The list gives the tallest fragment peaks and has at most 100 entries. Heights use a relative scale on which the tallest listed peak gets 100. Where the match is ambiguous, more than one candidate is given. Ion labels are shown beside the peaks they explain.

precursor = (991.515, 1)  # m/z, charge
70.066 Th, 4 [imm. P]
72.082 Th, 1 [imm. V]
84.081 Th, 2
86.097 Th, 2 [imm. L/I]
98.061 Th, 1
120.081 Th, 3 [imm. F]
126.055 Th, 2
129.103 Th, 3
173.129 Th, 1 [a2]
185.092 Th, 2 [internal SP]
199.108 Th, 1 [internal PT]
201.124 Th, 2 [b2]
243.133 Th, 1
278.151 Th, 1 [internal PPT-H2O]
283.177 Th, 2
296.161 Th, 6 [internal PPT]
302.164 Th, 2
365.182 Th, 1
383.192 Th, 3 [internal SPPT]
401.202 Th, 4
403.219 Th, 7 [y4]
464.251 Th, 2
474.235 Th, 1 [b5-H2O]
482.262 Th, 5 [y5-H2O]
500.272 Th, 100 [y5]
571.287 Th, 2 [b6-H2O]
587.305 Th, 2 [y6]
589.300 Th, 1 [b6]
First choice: SLFGSPPTSV (90%)
Theoretical neutral mass: 990.5022 Da
Intensity explained: 88%
Bonds covered: 4 of 9
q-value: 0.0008

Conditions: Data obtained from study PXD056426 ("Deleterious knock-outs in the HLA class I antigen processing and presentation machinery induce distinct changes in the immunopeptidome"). Organism of origin: Homo sapiens. The sample: strain: HAP1; material: cultured cells; extract: HLA class I immunopeptides (W6/32 immunoprecipitation). Protease: none. The instrument was Q Exactive HF, and the fragmentation method was HCD.